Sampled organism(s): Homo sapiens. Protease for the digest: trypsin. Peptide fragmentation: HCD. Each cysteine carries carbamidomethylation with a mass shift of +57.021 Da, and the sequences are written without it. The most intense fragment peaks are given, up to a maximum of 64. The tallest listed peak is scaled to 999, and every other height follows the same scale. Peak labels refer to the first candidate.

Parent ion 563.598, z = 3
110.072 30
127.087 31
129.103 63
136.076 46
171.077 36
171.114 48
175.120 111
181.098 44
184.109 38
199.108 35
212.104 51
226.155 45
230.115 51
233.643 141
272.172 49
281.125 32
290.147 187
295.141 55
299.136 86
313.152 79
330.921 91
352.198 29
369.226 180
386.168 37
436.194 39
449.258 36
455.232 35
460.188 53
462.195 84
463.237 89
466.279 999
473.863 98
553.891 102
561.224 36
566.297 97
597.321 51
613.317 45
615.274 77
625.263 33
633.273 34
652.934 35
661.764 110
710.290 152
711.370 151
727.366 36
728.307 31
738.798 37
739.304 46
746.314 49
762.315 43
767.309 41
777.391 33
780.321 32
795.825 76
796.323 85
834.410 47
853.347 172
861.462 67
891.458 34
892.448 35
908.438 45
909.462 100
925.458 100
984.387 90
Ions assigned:
175.120 → y1
272.172 → y2
369.226 → y3
466.279 → y4
233.643 → y4++
597.321 → y5
711.370 → y6
909.462 → y8
455.232 → y8++
230.115 → b3
780.321 → b8
352.198 → y3-NH3
891.458 → y8-H2O
212.104 → b3-H2O
299.136 → b4-H2O
386.168 → b5-H2O
615.274 → b7-H2O
762.315 → b8-H2O
171.114 → internal PT-CO
181.098 → internal PT-H2O
199.108 → internal PT
295.141 → internal PTN-H2O
313.152 → internal PTN
460.188 → internal M(+15.99)PTN
Candidates: {"AGTSSQTM(+15.99)PTNMPPPR": "high"}
Mods: oxidation on M8
Calculated mass: 1687.7658 Da
Measured neutral mass: 1687.772 Da